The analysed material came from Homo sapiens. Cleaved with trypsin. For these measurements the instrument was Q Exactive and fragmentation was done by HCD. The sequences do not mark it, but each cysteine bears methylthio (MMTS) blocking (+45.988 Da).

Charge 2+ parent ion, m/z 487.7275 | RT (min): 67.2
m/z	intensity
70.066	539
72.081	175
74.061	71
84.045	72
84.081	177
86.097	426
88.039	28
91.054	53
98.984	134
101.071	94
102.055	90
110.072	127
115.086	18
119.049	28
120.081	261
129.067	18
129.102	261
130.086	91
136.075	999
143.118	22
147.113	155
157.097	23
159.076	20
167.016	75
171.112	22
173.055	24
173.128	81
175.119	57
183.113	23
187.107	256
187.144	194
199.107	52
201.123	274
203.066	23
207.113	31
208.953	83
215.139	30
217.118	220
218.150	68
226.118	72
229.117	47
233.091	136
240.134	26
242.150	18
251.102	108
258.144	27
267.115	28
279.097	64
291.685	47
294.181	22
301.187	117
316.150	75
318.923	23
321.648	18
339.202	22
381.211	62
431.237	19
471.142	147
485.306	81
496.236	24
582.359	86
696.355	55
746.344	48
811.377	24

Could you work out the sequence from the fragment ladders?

A neutral mass of 973.440 Da follows from the precursor at m/z 487.7275 with charge 2+.

We read the y series from the C-terminus, starting from water plus a proton (19.018):
y1 147.113: +128.095 = K
y2 218.150: +71.037 = A
y3 381.211: +163.061 = Y
y4 496.236: +115.025 = D
y6 696.355: +200.119 = a mass that would fit L/I + S, or T + V
y7 811.377: +115.022 = D
Remainder from the last y ion to MH+: 163.07 = Y

Partial sequence: YD<200.119>DYAK.

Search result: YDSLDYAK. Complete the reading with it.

- SL: calculated 200.116, observed 200.119
Calculated mass 973.439 Da; observed 973.440 Da.

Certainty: 99%
Peak labels: 84.08: imm. K-NH3; 86.10: imm. L/I; 88.04: imm. D; 129.10: y1-H2O; 130.09: y1-NH3; 136.08: imm. Y; 147.11: y1; 201.12: y2-NH3; 218.15: y2; 251.10: a2; 279.10: b2; 316.15: int DSL; 381.21: y3; 496.24: y4; 696.36: y6; 811.38: y7